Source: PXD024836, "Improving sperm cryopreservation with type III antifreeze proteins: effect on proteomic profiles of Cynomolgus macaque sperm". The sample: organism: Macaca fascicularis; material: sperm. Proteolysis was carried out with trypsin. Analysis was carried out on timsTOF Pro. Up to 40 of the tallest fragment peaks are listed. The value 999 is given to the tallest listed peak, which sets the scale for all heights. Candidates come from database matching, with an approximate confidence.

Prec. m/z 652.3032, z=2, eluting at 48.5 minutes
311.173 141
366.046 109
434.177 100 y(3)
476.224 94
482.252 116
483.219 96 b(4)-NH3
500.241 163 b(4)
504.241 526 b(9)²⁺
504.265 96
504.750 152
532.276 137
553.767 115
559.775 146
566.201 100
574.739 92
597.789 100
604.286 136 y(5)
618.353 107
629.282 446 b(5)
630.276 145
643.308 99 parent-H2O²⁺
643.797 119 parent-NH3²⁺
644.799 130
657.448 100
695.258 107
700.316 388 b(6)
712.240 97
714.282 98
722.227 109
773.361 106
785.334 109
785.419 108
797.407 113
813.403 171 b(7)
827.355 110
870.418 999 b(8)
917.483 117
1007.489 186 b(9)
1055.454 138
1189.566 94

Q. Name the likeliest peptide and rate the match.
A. RDDLEALGHMF - high

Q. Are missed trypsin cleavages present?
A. The count is 1, after R1.

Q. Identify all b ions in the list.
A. b4, b5, b6, b7, b8 and b9.

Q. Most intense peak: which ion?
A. The signal at m/z 870.418 is annotated b(8): the first 8 residues (RDDLEALG), charge 1+.

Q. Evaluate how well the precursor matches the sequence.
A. Using the theoretical m/z of 652.3086, one obtains an error of -8.3 ppm.